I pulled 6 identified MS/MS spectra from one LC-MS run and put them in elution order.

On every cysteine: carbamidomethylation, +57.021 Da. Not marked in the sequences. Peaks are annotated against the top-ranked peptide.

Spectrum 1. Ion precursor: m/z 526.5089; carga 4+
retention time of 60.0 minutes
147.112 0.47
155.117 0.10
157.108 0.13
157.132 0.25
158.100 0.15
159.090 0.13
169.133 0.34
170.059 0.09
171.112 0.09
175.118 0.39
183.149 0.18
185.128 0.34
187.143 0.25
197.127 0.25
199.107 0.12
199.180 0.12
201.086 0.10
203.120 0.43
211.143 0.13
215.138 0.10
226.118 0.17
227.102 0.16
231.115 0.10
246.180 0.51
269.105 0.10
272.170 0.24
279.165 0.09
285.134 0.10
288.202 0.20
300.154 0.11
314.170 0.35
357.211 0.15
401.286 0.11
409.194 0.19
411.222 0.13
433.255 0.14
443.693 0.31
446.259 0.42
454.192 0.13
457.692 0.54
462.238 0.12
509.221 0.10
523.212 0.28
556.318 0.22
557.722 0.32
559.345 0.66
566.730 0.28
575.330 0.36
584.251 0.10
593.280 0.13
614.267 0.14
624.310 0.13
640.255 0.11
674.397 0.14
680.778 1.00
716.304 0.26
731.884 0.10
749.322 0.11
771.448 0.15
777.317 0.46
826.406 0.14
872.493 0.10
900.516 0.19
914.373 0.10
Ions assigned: 147.112 -> y1 +K, 246.180 -> y2 +V, 446.259 -> y4 +AE, 559.345 -> y5 +L, 409.194 -> b3 +RHD, 640.255 -> b5 +CA, 777.317 -> b6 +H, 914.373 -> b7 +H, 457.692 -> b7++, 523.212 -> b8++ +M, 566.730 -> b9++ +S, 680.778 -> b11++ +LD, 454.192 -> b11+++, 716.304 -> b12++ +A, 357.211 -> y3-H2O, 557.722 -> b9-H2O++, 614.267 -> b10-H2O++, 749.322 -> a6, 157.132 -> internal AI-CO, 185.128 -> internal AI, 201.086 -> internal AE, 269.105 -> internal HM, 300.154 -> internal LDA, 314.170 -> internal LAE
Peptide: RHDCAHHMSLDAILAEVK, probability 0.99
Precursor error: -4.0 ppm
Cleavages seen: 12 of 17
Source protein: TniQ domain-containing protein (NITMOv2_0117, A0A0K2G7H6)
Location: 332-349
Precursor neutral mass: 2102.006 Da

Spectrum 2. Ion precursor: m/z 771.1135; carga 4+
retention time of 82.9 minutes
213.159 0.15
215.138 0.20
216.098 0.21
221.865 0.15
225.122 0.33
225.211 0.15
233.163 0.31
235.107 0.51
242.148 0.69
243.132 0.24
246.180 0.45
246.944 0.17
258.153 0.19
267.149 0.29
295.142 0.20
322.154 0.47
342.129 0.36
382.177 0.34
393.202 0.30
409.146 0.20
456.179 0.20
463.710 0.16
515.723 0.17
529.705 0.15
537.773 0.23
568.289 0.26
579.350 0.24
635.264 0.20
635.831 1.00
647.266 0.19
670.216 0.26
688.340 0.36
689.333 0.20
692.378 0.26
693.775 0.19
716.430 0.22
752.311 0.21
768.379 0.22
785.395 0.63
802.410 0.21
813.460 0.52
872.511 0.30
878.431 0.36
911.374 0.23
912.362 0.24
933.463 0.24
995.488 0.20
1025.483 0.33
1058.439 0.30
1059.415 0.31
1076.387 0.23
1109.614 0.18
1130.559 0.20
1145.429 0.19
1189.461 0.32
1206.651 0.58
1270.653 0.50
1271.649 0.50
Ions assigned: 246.180 -> y2 +VK, 579.350 -> y5 +YAV, 813.460 -> y7 +PH, 537.773 -> y9++ +M[Oxidation]N, 1270.653 -> y11 +PV, 635.831 -> y11++, 692.378 -> y12++ +L, 242.148 -> b2 +LQ, 911.374 -> b7, 456.179 -> b7++, 1058.439 -> b8 +F, 1189.461 -> b9 +M, 1109.614 -> y10-CH4SO, 1206.651 -> y11-CH4SO, 225.122 -> b2-NH3, 693.775 -> b11-H2O++, 382.177 -> internal SFF, 568.289 -> internal PHYAV, 1271.649 -> y11 M+1
Peptide: LQCDQHEFMQSFFLPVM[Oxidation]NPHYAVVK, probability 0.90
Precursor error: -3.2 ppm
Cleavages seen: 10 of 24
Source protein: Rhamnogalacturonan lyase domain-containing protein (NITMOv2_3655, A0A0K2GHF5)
Location: 192-216
Precursor neutral mass: 3080.425 Da

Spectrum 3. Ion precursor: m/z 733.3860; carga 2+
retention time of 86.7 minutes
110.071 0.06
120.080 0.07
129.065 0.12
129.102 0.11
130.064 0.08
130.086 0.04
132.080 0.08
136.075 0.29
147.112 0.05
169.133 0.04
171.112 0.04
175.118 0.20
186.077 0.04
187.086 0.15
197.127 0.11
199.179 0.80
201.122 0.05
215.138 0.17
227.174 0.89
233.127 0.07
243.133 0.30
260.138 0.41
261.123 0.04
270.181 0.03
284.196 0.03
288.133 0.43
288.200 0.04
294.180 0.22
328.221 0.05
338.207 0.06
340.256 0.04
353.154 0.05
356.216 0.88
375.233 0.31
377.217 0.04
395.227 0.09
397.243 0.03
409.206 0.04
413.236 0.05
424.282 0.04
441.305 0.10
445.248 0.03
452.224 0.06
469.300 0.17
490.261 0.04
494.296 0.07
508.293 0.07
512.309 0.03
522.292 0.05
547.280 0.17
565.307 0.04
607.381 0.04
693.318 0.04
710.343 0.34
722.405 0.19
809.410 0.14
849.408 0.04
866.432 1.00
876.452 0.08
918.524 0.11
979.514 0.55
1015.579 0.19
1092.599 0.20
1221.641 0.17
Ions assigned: 147.112 -> y1 +K, 294.180 -> y2 +F, 409.206 -> y3 +D, 522.292 -> y4 +I, 722.405 -> y6 +TV, 918.524 -> y8 +PV, 1015.579 -> y9 +P, 508.293 -> y9++, 288.133 -> b2 +TW, 129.102 -> y1-H2O, 130.086 -> y1-NH3, 260.138 -> a2, 395.227 -> internal PPVT, 397.243 -> internal PVTV, 494.296 -> internal PPVTV, 607.381 -> internal PPVTVI, 120.080 -> Imm-F, 136.075 -> Imm-Y
Peptide: TWYPPVTVIDFK, probability 0.99
Precursor error: -5.4 ppm
Cleavages seen: 8 of 11
Source protein: EfeO-type cupredoxin-like domain-containing protein (NITMOv2_4492, A0A0K2GIV1)
Location: 64-75
Precursor neutral mass: 1464.757 Da

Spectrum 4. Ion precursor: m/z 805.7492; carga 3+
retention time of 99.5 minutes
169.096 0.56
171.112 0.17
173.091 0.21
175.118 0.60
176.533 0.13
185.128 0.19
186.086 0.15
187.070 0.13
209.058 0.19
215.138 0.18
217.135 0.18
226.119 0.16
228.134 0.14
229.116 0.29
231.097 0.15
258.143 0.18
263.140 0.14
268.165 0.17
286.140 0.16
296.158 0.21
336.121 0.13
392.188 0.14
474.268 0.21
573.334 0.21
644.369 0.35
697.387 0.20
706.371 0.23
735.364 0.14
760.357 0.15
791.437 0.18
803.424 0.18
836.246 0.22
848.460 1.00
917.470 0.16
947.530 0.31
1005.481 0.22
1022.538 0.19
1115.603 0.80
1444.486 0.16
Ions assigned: 175.118 -> y1 +R, 474.268 -> y4 +GLE, 573.334 -> y5 +V, 644.369 -> y6 +A, 791.437 -> y7 +F, 848.460 -> y8 +G, 947.530 -> y9 +V, 1115.603 -> y11 +PA, 336.121 -> b3 +YDG, 1005.481 -> b10, 697.387 -> y14-NH3++, 760.357 -> b7-H2O, 169.096 -> internal PA, 171.112 -> internal GL, 215.138 -> internal TL, 228.134 -> internal LGG, 229.116 -> internal VE, 231.097 -> internal ET, 268.165 -> internal PAV, 286.140 -> internal DGL, 296.158 -> internal PPT
Peptide: YDGLVETLGGPPTPAVGFAVGLER, probability 0.90
Precursor error: -9.3 ppm
Cleavages seen: 10 of 23
Source protein: Histidine--tRNA ligase (hisS, A0A0K2GJW2)
Location: 285-308
Precursor neutral mass: 2414.226 Da

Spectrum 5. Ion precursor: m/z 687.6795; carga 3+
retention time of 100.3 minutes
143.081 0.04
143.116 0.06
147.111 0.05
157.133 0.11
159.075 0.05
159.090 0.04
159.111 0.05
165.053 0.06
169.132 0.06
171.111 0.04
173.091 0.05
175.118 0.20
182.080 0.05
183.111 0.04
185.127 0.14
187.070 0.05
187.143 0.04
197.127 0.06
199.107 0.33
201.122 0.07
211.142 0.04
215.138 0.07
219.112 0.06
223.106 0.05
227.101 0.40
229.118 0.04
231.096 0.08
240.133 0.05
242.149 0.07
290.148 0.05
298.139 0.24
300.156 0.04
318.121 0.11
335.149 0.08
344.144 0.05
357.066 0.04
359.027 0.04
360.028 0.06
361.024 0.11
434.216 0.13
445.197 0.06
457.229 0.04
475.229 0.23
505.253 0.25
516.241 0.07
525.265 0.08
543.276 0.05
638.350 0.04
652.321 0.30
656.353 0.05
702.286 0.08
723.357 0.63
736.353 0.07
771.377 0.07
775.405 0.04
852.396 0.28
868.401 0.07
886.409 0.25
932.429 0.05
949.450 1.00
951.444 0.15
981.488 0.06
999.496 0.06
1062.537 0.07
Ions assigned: 175.118 -> y1 +R, 335.149 -> y2 +C, 434.216 -> y3 +V, 505.253 -> y4 +A, 652.321 -> y5 +F, 723.357 -> y6 +A, 852.396 -> y7 +E, 949.450 -> y8 +P, 475.229 -> y8++, 1062.537 -> y9 +L, 185.127 -> b2 +LA, 543.276 -> b6, 656.353 -> b7 +L, 771.377 -> b8 +D, 886.409 -> b9 +D, 999.496 -> b10 +I, 318.121 -> y2-NH3, 932.429 -> y8-NH3, 525.265 -> b6-H2O, 638.350 -> b7-H2O, 868.401 -> b9-H2O, 981.488 -> b10-H2O, 157.133 -> a2, 143.081 -> internal AA, 143.116 -> internal AV-CO, 159.075 -> internal GE-CO, 171.111 -> internal AV, 187.070 -> internal GE, 187.143 -> internal TL-CO, 197.127 -> internal TL-H2O, 199.107 -> internal PE-CO, 201.122 -> internal LD-CO, 211.142 -> internal LP, 215.138 -> internal TL, 219.112 -> internal AF, 227.101 -> internal PE, 229.118 -> internal LD, 231.096 -> internal ET, 290.148 -> internal AFA, 298.139 -> internal PEA, 344.144 -> internal LDD, 457.229 -> internal LDDI, 516.241 -> internal PEAFA
Peptide: LAAGETLDDILPEAFAVCR, probability 0.99
Precursor error: -4.0 ppm
Cleavages seen: 14 of 18
Source protein: Protein translocase subunit SecA (secA, A0A0K2G7Q5)
Location: 54-72
Precursor neutral mass: 2060.017 Da

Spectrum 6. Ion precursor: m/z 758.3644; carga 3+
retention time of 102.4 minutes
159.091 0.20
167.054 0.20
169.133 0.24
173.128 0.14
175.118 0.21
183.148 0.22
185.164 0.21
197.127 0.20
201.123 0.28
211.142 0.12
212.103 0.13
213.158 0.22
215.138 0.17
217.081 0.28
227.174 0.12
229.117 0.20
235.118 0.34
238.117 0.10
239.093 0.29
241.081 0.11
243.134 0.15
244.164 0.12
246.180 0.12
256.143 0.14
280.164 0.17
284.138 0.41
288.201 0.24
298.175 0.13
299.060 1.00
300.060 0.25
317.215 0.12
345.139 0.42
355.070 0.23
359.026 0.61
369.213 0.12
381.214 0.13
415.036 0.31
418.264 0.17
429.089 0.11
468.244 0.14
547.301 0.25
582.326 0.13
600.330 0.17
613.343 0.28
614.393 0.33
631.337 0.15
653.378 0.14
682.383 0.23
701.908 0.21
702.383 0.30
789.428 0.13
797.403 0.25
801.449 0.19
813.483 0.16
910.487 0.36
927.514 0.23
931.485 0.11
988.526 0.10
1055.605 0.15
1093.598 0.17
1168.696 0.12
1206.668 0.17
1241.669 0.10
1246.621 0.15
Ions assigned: 381.214 -> y3 +SFK, 468.244 -> y4 +S, 682.383 -> y6 +TL, 797.403 -> y7 +D, 910.487 -> y8 +L, 217.081 -> b2 +SE, 345.139 -> b3 +Q, 547.301 -> y10-NH3++, 159.091 -> Imm-W
Peptide: SEQMPWYSGPTVLDTLSSFK, probability 0.90
Precursor error: -0.4 ppm
Cleavages seen: 7 of 19
Source protein: sulfate adenylyltransferase (cysNC, A0A0K2G723)
Location: 199-218
Precursor neutral mass: 2272.071 Da

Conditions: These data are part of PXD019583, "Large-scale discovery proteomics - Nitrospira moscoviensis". Biological source: Nitrospira moscoviensis. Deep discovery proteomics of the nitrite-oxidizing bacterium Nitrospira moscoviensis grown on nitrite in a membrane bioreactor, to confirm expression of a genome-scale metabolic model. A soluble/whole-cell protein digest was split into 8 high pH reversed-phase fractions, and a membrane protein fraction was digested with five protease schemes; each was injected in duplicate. Proteolysis: trypsin. Instrument of acquisition: Q Exactive.